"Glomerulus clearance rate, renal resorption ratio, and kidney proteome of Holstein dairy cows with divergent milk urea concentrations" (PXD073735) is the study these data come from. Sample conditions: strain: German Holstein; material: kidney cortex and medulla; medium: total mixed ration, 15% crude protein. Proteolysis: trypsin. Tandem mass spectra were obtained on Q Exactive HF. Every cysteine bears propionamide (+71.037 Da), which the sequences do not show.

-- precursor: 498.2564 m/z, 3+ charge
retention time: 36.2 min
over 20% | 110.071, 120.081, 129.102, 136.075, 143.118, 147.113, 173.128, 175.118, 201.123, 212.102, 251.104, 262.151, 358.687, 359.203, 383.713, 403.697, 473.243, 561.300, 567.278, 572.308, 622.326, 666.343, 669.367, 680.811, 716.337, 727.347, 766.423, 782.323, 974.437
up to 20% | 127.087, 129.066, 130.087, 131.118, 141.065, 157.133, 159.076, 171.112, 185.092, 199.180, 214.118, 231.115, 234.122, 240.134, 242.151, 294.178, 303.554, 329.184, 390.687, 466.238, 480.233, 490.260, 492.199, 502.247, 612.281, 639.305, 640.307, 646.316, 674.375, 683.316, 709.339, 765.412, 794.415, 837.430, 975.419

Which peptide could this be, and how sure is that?
LLHDM(ox)TPPVNPSR, 0.95

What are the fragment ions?
175.118 y1; 262.151 y2; 359.203 y3; 473.243 y4; 572.308 y5; 669.367 y6; 766.423 y7; 383.713 y7^2; 240.134 b4^2; 727.347 b6; 709.339 b6-H2O; 403.697 b7-H2O^2; 199.180 a2; 294.178 int(PPV); 110.071 H immonium

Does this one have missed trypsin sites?
None present.

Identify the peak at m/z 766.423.
For m/z 766.423, the assignment is y7: the last 7 residues (PPVNPSR), charge 1+.

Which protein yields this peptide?
Calnexin (CANX, A7Z066), residues 263 to 275.

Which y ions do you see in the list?
y1, y2, y3, y4, y5, y6 and y7.